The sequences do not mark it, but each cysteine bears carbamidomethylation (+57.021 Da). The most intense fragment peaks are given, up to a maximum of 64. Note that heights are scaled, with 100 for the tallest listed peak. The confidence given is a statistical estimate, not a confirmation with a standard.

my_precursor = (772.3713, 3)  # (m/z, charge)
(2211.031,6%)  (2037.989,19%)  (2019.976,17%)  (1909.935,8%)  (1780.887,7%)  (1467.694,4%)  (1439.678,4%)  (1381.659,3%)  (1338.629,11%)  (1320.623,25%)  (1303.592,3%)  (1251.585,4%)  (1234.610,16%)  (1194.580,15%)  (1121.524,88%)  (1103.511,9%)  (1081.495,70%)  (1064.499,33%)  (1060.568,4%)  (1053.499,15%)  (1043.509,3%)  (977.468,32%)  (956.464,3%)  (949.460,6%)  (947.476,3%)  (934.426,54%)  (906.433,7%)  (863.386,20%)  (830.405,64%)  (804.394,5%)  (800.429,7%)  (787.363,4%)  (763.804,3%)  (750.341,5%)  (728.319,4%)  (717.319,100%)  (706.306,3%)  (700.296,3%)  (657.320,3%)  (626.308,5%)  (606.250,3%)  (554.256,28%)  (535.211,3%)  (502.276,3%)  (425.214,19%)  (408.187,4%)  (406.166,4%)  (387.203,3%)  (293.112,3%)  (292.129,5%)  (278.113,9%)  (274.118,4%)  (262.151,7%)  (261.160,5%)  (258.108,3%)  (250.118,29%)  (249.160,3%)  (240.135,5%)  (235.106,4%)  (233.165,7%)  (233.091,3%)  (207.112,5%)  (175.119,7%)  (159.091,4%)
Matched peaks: 175.119 (y1), 262.151 (y2), 425.214 (y3), 554.256 (y4), 717.319 (y5), 830.405 (y6), 977.468 (y7), 1064.499 (y8), 1121.524 (y9), 1234.610 (y10), 1780.887 (y15), 1909.935 (y16), 2037.989 (y17), 278.113 (b2), 406.166 (b3), 535.211 (b4), 606.250 (b5), 863.386 (b7), 934.426 (b8), 1081.495 (b9), 1194.580 (b10), 626.308 (b11^2), 1338.629 (b12), 408.187 (y3-NH3), 700.296 (y5-NH3), 1103.511 (y9-H2O), 2019.976 (y17-H2O), 1320.623 (b12-H2O), 1467.694 (b13-H2O), 250.118 (a2), 906.433 (a8), 1053.499 (a9), 207.112 (internal SF-CO), 233.165 (internal FL-CO), 235.106 (internal SF), 258.108 (internal QE), 261.160 (internal FL), 292.129 (internal YQ), 293.112 (internal YE)
Call: NYQEAK(+14.02)DAFLGSFLYEYSR, toss-up; alternatively NYQEAKD(+14.02)AFLGSFLYEYSR, toss-up
Organism: Bos taurus; Measured neutral mass: 2314.092 Da

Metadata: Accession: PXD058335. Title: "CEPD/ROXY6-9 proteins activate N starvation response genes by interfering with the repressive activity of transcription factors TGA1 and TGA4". Taxon: Arabidopsis thaliana. The sample: strain: Col-0; material: root; treatment: biotin 150 µM, 1 h; extract: streptavidin pull-down of biotinylated proteins. The proteins were cleaved with trypsin. Data acquired on Q Exactive HF. The software merged each recognised isotope cluster into one peak at charge 1.